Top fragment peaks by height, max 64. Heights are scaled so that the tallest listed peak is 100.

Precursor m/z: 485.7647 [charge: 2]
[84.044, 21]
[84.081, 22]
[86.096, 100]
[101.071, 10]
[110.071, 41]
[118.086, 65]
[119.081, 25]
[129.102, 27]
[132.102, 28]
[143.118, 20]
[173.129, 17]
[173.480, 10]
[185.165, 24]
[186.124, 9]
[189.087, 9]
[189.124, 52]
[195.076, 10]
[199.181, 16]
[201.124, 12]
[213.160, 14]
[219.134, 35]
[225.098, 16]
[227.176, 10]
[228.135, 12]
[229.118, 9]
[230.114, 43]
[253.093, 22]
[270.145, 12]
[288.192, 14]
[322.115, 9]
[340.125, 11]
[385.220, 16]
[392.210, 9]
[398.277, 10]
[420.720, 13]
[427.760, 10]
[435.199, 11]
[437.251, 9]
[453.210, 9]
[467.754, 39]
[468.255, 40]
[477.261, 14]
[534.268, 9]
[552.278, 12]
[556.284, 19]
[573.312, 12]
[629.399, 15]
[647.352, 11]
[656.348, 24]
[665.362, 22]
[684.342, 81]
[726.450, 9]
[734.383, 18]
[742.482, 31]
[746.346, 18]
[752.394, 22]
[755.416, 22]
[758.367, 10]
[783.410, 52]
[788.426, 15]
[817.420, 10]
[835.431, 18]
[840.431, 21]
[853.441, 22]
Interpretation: VLDHSLSTV (prob. 99%)
PTMs: none; Formula: C42H71N11O15; Backbone bonds with an ion: 5 of 8; Source protein: Phosphatidylinositol-3,5-bisphosphate 3-phosphatase MTMR4 (MTMR4, Q9NYA4); Residues: 806-814; Protein's organism: Homo sapiens; Precursor neutral mass: 969.515 Da; Stretches of unproven order: V1-L2, D3-S5
Ions assigned:
86.096: imm(L/I)
110.071: imm(H)
118.086: y1
185.165: a2
201.124: y2-H2O
213.160: b2
219.134: y2
322.115: int(DHS-H2O)
340.125: int(DHS)
453.210: int(LDHS)
534.268: b5-H2O
552.278: b5
647.352: b6-H2O
665.362: b6
734.383: b7-H2O
752.394: b7
758.367: y7
835.431: b8-H2O
853.441: b8
Further peaks fit a co-eluting peptide: RLDNGQVGL [z=2] - y1 132.102, y2 189.124, y3 288.192, b3 385.220, b5 556.284, b6 684.342, b7 783.410, b8 840.431

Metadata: Sample from Homo sapiens. Conditions of this sample: run type: fraction series; strain: SK-N-MC expressing HLA-A*02:01; material: cells; health: Ewing sarcoma; treatment: interferon gamma; dose: 100 IU/mL; time: 24 h; extract: HLA class I peptides (bb7.2 immunoprecipitation); fraction: 5. The samples were not digested with a protease. Acquisition: HCD on Orbitrap Fusion.